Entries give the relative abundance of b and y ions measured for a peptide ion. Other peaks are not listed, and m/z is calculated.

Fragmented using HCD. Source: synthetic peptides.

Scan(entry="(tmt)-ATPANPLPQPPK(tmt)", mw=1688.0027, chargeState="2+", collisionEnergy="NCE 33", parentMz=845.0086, mz_array=[570.381, 684.388, 795.493, 402.255, 376.276, 894.525, 301.207, 1119.636, 473.328, 1005.629, 781.441, 1287.762, 644.385, 694.909, 698.440, 908.577], intensity_array=[999, 390, 390, 370, 270, 260, 140, 130, 100, 100, 70, 40, 20, 20, 20, 20], assignment=["y3", "b5", "y5", "b2", "y1", "b7", "b1", "b9", "y2", "y7", "b6", "y10", "y10^2", "y11^2", "y4", "y6"])

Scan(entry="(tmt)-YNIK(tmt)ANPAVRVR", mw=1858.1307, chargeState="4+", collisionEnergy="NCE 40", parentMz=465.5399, mz_array=[507.276, 489.313, 581.853, 524.831, 175.119, 697.447, 349.227, 620.361, 393.234, 529.324, 274.187, 441.767, 489.642, 406.248, 665.898, 600.394, 715.432, 733.959, 811.490, 265.182, 430.288, 882.527, 413.933, 215.648], intensity_array=[999, 950, 765, 691, 579, 382, 370, 271, 210, 210, 148, 136, 123, 86, 86, 74, 74, 74, 74, 49, 49, 49, 37, 25], assignment=["b2", "b4^2", "b6^2", "b5^2", "y1", "y6", "y6^2", "b3", "b1", "b10^3", "y2", "y8^2", "y11^3", "y7^2", "b8^2", "y5", "b9^2", "y11^2", "y7", "y4^2", "y3", "y8", "y9^3", "y3^2"])

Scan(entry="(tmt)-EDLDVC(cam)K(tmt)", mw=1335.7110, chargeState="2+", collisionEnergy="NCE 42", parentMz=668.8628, mz_array=[474.240, 702.351, 376.276, 536.306, 359.213, 635.375, 587.324, 801.419, 750.402, 863.486, 978.513, 961.450], intensity_array=[999, 969, 450, 380, 360, 330, 130, 130, 100, 100, 60, 50], assignment=["b2", "b4", "y1", "y2", "b1", "y3", "b3", "b5", "y4", "y5", "y6", "b6"])

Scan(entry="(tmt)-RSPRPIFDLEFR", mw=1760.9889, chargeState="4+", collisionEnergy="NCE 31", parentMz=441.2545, mz_array=[400.235, 322.187, 599.848, 451.230, 564.314, 480.944, 679.341, 175.119, 656.390, 720.912, 193.639, 645.354, 437.929, 237.155, 826.409, 361.892, 468.801, 688.870, 312.870, 363.732, 412.259, 542.335, 282.661, 1036.546, 242.824, 275.175, 529.966], intensity_array=[999, 509, 420, 290, 270, 200, 160, 120, 100, 100, 90, 90, 80, 50, 50, 40, 40, 40, 30, 30, 30, 30, 20, 20, 10, 10, 10], assignment=["b8^3", "y2", "b8^2", "y3", "y4", "b10^3", "y5", "y1", "b9^2", "b10^2", "b1^2", "y10^2", "b9^3", "b2^2", "y6", "b7^3", "b6^2", "y11^2", "b6^3", "b4^2", "b5^2", "b7^2", "y4^2", "y8", "b4^3", "b5^3", "b11^3"])

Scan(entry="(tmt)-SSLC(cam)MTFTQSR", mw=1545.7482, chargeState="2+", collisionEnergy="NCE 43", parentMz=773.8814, mz_array=[677.349, 175.119, 404.234, 517.318, 317.202, 808.389, 909.437, 262.151, 491.257, 638.326, 739.373, 390.210, 870.414, 1030.444, 1230.561, 1143.529, 1056.506], intensity_array=[999, 789, 749, 669, 470, 450, 300, 210, 140, 120, 120, 110, 90, 70, 60, 50, 40], assignment=["b4", "y1", "b2", "b3", "b1", "b5", "b6", "y2", "y4", "y5", "y6", "y3", "y7", "y8", "y10", "y9", "b7"])